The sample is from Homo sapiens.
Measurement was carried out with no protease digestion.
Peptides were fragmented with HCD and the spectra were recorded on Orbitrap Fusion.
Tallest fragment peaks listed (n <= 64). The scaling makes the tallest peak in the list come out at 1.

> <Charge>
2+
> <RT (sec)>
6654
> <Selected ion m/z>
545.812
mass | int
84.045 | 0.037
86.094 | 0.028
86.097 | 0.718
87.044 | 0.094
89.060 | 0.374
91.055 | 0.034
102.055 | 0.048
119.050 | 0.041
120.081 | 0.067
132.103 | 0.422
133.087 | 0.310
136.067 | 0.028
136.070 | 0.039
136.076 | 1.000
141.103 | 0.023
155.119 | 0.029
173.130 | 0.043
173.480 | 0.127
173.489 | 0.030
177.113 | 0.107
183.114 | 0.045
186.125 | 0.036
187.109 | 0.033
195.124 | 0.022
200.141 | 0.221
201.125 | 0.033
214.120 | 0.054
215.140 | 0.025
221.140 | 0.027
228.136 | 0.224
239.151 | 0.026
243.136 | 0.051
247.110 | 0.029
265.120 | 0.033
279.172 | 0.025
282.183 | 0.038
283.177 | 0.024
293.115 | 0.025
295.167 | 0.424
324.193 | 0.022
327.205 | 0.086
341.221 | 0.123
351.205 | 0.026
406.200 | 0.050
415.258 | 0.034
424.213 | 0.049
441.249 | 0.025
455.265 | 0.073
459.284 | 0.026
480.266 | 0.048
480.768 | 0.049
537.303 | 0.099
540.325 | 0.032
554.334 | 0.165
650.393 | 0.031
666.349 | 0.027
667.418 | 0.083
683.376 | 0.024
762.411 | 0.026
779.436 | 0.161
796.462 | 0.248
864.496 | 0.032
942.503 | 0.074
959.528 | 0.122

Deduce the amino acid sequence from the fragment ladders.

The precursor m/z of 545.812 at charge 2+ translates to a neutral mass of 1089.609 Da.

y series from the C-terminal end, starting value H2O + H+ (19.018):
y1 132.103: +113.085 = L/I
y2 295.167: +163.064 = Y
y3 424.213: +129.046 = E
Remainder from the last y ion to MH+: 666.40 = a gap of unknown composition

Starting from a proton (1.007), the b series reads from the N-terminus:
b2 228.136: +227.129 = a gap that could be A + R, or L/I + N, or Q + V
b3 341.221: +113.085 = L/I
b4 455.265: +114.044 = N
b5 554.334: +99.069 = V
b6 667.418: +113.084 = L/I
b7 796.462: +129.044 = E
b8 959.528: +163.066 = Y
Gap from the last b ion to MH+ - H2O: 113.08 = L/I

Putting the steps together: <227.129>LNVLEYL. This is not a full sequence. L stands for leucine or isoleucine, which have the same mass.

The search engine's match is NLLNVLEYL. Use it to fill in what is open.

227.129 Da is NL, whose residues add up to 227.127.
Its calculated mass is 1089.607 Da, and the precursor gives 1089.609.

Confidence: very strong, 99%
Assigned peaks: 84.05 immonium E-H2O | 86.10 immonium L/I | 102.06 immonium E | 132.10 y1 | 136.08 immonium Y | 186.13 int(NV-CO) | 200.14 a2 | 214.12 int(NV) | 215.14 int(LE-CO) | 228.14 b2 | 243.14 int(LE) | 265.12 int(EY-CO) | 293.12 int(EY) | 295.17 y2 | 324.19 b3-NH3 | 327.21 int(LNV) | 341.22 b3 | 406.20 y3-H2O | 424.21 y3 | 455.27 b4 | 537.30 precursor-NH3++ | 554.33 b5 | 650.39 b6-NH3 | 667.42 b6 | 779.44 b7-NH3 | 796.46 b7 | 942.50 b8-NH3 | 959.53 b8